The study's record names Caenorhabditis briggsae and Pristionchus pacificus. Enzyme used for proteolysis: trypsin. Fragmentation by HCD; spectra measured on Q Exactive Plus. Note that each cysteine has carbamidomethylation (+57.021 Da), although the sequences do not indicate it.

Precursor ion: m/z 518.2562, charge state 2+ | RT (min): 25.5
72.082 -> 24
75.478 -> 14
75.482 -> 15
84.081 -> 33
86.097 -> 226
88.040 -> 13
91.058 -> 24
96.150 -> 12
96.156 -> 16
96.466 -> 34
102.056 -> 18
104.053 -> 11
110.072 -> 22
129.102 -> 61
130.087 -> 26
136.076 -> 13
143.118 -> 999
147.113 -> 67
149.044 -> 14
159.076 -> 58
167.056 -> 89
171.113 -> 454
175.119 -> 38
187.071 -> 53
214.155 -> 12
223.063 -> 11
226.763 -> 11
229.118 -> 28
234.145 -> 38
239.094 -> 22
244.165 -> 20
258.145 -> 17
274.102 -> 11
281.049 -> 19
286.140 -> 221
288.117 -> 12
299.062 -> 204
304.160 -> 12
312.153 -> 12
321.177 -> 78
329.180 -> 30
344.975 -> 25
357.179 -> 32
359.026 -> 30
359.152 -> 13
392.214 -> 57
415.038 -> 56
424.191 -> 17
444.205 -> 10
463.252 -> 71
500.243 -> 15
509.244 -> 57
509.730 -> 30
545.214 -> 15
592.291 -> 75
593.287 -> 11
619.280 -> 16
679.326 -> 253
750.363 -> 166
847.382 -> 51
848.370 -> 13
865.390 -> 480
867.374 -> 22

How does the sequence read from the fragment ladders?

The precursor m/z of 518.2562 at charge 2+ translates to a neutral mass of 1034.498 Da.

y ladder as read from the C-terminus, with water plus a proton (19.018) as the base:
y1 147.113: +128.095 = K
y2 234.145: +87.032 = S
y3 321.177: +87.032 = S
y4 392.214: +71.037 = A
y5 463.252: +71.038 = A
y6 592.291: +129.039 = E
y7 679.326: +87.035 = S
y8 750.363: +71.037 = A
y9 865.390: +115.027 = D
The gap from the last y ion to the whole peptide (MH+) is 170.12, which corresponds to a gap that may be A + V, or G + L/I (this step gives no order)

Take a proton (1.007) as the start and read the b series from the N-terminus:
b2 171.113: +170.106 = a gap that may be A + V, or G + L/I (this step gives no order)
b3 286.140: +115.027 = D
b4 357.179: +71.039 = A
b5 444.205: +87.026 = S

Reading, N- to C-terminus: (170.106 Da)DASEAASSK (unresolved stretches are given as masses).

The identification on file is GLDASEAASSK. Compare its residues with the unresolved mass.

170.106: GL, 170.106 by calculation
Whole peptide: calculated 1034.488 Da, measured 1034.498.

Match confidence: fairly high
Peak labels: y1 (147.113) | y2 (234.145) | y3 (321.177) | y4 (392.214) | y5 (463.252) | y6 (592.291) | y7 (679.326) | y8 (750.363) | y9 (865.390) | b2 (171.113) | b3 (286.140) | b4 (357.179) | b5 (444.205) | y1-H2O (129.102) | y1-NH3 (130.087) | y9-H2O (847.382) | y9-NH3 (848.370) | y9-H2O^2 (424.191) | a2 (143.118) | a3 (258.145) | a4 (329.180) | prec-H2O^2 (509.244) | AS internal (159.076) | DA internal (187.071) | LD internal (229.118) | DAS internal (274.102) | ASE internal (288.117) | imm(K-NH3) (84.081) | imm(L/I) (86.097) | imm(D) (88.040) | imm(E) (102.056)